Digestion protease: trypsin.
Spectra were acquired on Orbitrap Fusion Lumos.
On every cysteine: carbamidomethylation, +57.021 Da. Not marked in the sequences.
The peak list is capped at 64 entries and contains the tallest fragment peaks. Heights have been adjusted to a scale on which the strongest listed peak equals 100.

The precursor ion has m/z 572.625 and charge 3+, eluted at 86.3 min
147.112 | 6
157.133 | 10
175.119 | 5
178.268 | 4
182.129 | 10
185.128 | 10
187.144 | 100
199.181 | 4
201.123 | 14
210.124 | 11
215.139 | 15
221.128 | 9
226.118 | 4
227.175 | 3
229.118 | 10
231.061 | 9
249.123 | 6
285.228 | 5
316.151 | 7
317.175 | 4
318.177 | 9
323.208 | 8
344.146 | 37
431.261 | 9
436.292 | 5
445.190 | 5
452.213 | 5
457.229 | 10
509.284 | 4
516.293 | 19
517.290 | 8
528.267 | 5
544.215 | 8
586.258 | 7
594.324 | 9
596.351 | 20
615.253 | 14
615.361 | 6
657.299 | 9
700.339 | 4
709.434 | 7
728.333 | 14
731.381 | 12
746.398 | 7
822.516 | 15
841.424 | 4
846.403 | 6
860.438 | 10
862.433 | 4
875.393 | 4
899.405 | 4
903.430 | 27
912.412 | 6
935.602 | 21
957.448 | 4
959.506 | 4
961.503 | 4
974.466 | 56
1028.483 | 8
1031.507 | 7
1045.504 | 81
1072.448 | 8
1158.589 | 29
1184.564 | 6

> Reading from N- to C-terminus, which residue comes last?
Lysine, i.e. K.

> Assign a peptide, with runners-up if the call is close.
TLDDLLAAGDHYIGNK, 99%

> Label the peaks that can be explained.
y1 147.112, internal LA-CO 157.133, internal LA 185.128, a2 187.144, internal LL-CO 199.181, internal LD-CO 201.123, b2 215.139, internal LL 227.175, internal LD 229.118, internal DD 231.061, y3 318.177, internal LDD 344.146, y4 431.261, b4 445.190, internal LDDL 457.229, y5 594.324, y6 731.381, y7 846.403, y8 903.430, y9-NH3 957.448, y9 974.466, y10-NH3 1028.483, y10 1045.504, y11 1158.589

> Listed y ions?
y1, y3, y4, y5, y6, y7, y8, y9, y10 and y11.

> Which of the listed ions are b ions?
b2 and b4.

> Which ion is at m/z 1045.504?
The identity of the m/z 1045.504 peak is y10: the last 10 residues (AAGDHYIGNK), charge 1+.

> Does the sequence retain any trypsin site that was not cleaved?
There are none.